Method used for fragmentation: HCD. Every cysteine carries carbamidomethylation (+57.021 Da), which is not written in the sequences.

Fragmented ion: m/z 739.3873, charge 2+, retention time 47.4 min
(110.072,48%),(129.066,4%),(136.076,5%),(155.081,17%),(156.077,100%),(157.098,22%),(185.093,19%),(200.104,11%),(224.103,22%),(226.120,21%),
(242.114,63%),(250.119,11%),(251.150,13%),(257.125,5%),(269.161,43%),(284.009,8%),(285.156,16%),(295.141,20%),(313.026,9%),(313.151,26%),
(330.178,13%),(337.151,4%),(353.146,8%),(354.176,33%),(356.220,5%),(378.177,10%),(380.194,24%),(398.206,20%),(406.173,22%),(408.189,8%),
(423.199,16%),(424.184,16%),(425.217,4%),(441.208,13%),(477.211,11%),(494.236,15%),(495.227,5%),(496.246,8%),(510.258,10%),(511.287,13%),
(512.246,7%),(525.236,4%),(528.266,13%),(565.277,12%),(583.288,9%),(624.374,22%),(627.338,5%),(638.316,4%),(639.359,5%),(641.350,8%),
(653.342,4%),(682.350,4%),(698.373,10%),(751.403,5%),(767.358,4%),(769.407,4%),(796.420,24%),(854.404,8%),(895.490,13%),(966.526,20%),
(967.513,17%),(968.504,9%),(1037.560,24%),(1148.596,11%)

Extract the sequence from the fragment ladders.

Precursor m/z = 739.3873, charge = 2+, neutral mass = 1476.760 Da.

y series, C-terminal end first, starting from the mass of water plus a proton (19.018):
y1 156.077: +137.059 = H
y2 269.161: +113.084 = L/I
y3 398.206: +129.045 = E
y4 511.287: +113.081 = L/I
y5 624.374: +113.087 = L/I
y7 796.420: +172.046 = a gap (could be D + G, in either order)
y8 895.490: +99.070 = V
y9 966.526: +71.036 = A
y10 1037.560: +71.034 = A
What remains between the final y ion and the whole peptide (MH+)? 440.21 = a gap, not read here

We read the b series from the N-terminus, starting from a proton (1.007):
b2 185.093: +184.086 = a gap (could be P + S, in either order)
b3 242.114: +57.021 = G
b4 313.151: +71.037 = A
b5 441.208: +128.057 = Q
b6 512.246: +71.038 = A
b7 583.288: +71.042 = A
b8 682.350: +99.062 = V
b10 854.404: +172.054 = a gap (could be D + G, in either order)

From these steps alone: <184.086>GAQAAV<172.054>LLELH. L is written for L/I.

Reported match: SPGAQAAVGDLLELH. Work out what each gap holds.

The gap of 184.086 is SP, calculated 184.085.
The gap of 172.054 is GD, calculated 172.048.
Peptide mass: 1476.757 Da (calculated).

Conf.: very strong, 99%
Peak labels: 110.072 (imm H); 129.066 (int(GA)); 155.081 (int(PG)); 156.077 (y1); 157.098 (a2); 185.093 (b2); 200.104 (int(AQ)); 224.103 (b3-H2O); 226.120 (int(PGA)); 242.114 (b3); 251.150 (y2-H2O); 257.125 (int(GAQ)); 269.161 (y2); 285.156 (a4); 295.141 (b4-H2O); 313.151 (b4); 354.176 (int(PGAQ)); 356.220 (int(LLE)); 380.194 (y3-H2O); 398.206 (y3); 423.199 (b5-H2O); 424.184 (b5-NH3); 425.217 (int(PGAQA)); 441.208 (b5); 494.236 (b6-H2O); 495.227 (b6-NH3); 511.287 (y4); 512.246 (b6); 565.277 (b7-H2O); 583.288 (b7); 624.374 (y5); 682.350 (b8); 796.420 (y7); 854.404 (b10); 895.490 (y8); 966.526 (y9); 1037.560 (y10); 1148.596 (y11-NH3)